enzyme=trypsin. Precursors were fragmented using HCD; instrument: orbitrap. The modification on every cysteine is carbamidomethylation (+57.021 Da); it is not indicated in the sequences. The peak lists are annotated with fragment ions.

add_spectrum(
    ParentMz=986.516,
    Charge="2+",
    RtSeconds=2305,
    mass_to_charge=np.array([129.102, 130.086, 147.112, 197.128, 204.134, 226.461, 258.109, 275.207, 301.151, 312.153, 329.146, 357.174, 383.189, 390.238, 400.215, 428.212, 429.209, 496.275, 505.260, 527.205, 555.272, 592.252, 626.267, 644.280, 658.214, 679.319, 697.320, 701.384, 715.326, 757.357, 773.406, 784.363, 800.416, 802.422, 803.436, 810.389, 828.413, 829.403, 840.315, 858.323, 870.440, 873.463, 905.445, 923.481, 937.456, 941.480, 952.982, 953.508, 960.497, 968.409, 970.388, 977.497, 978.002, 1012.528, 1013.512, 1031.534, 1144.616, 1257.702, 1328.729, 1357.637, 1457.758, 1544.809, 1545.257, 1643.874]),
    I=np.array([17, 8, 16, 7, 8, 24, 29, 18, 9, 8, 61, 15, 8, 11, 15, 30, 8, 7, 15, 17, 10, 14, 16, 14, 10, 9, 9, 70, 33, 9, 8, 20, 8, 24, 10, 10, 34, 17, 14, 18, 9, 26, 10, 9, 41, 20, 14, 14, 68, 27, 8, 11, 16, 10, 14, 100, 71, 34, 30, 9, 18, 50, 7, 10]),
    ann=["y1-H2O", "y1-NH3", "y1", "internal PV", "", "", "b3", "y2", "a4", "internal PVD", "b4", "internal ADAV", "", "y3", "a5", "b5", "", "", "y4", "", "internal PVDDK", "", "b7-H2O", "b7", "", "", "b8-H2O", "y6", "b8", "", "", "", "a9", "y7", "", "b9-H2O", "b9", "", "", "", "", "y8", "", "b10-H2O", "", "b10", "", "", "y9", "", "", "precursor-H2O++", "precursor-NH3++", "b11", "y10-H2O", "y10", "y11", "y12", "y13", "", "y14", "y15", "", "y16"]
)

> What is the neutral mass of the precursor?
With 1.00728 as the proton mass, (m/z − 1.00728) × 2 = 1971.017 Da.

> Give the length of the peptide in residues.
Peptide length = 20 residues.

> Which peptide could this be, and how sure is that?
1. AADAVSEALLASATPVDDKK 99%

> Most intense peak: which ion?
Ion y10 is the peak at m/z 1031.534: the last 10 residues (ASATPVDDKK), charge 1+.